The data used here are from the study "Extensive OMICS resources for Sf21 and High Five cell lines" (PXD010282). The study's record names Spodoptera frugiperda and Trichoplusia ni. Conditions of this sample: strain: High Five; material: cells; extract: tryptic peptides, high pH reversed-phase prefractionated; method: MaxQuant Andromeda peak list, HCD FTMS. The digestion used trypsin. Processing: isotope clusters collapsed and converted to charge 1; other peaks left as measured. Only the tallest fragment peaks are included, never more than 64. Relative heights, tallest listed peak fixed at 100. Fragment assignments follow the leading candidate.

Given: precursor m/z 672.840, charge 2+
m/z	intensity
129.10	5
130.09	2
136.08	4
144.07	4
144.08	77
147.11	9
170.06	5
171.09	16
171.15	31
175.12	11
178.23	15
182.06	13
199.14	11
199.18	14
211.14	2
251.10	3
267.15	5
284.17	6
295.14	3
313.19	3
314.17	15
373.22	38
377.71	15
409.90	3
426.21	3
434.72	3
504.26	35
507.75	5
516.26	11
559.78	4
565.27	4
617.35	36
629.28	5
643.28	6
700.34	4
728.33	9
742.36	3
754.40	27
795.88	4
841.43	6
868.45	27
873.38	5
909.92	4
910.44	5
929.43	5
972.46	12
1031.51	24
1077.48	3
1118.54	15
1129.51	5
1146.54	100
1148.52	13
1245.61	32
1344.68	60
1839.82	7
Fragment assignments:
* 175.12 = y1 +R
* 373.22 = y3 +PT
* 504.26 = y4 +M
* 617.35 = y5 +L
* 754.40 = y6 +H
* 377.71 = y6++
* 868.45 = y7 +N
* 434.72 = y7++
* 1031.51 = y8 +Y
* 516.26 = y8++
* 1146.54 = y9 +N(+0.98)
* 1245.61 = y10 +V
* 199.14 = b2 +VV
* 314.17 = b3 +N(+0.98)
* 728.33 = b6 +YNH
* 841.43 = b7 +L
* 972.46 = b8 +M
* 426.21 = y7-NH3++
* 507.75 = y8-NH3++
* 1129.51 = y9-NH3
* 565.27 = y9-NH3++
* 171.15 = a2
* 700.34 = a6
* 1344.68 = parent
* 136.08 = immonium Y
Sequences that fit:
1) VVN(+0.98)YNHLMPTR: 99%
Bond coverage: 9 of 10
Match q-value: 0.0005
Neutral mass: 1343.665 Da
Residues the ladder does not order: P9-T10